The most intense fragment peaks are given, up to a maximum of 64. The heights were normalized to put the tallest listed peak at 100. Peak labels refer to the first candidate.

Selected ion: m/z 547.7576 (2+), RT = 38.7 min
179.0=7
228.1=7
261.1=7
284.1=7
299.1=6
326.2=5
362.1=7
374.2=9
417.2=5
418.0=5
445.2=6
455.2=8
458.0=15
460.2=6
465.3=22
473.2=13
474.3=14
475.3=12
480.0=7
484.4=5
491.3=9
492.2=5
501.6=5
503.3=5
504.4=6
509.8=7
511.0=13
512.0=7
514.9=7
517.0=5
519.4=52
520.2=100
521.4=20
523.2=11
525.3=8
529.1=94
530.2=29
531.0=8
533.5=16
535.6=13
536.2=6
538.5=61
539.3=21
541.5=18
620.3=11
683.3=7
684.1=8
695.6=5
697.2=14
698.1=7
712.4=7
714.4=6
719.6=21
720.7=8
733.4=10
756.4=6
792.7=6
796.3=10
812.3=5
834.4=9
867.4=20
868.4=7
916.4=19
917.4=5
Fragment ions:
179.0,y1
228.1,b2
299.1,b3
326.2,y2
455.2,y3-18
473.2,y3
491.3,y8^2+
538.5,prec-18^2+
697.2,y5
698.1,y5 iso1
796.3,y6
867.4,y7
868.4,y7 iso1
916.4,b8
917.4,b8 iso1
ID: LNAVSHFFC[Carbamidomethyl] (confident)
Molecular formula: C50H71N13O13S
Precursor mass error: -0.8 ppm
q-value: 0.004
Precursor neutral mass: 1093.501 Da
Order not fixed by the main ion series: S5-H6

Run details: The sample: run type: standard; material: synthetic tryptic peptide pool. The fragmentation method was CID, and the measurements were made on Orbitrap Fusion ETD. Fragments were measured at unit resolution, so match them within 0.5 m/z. The sample consists of synthetic peptides.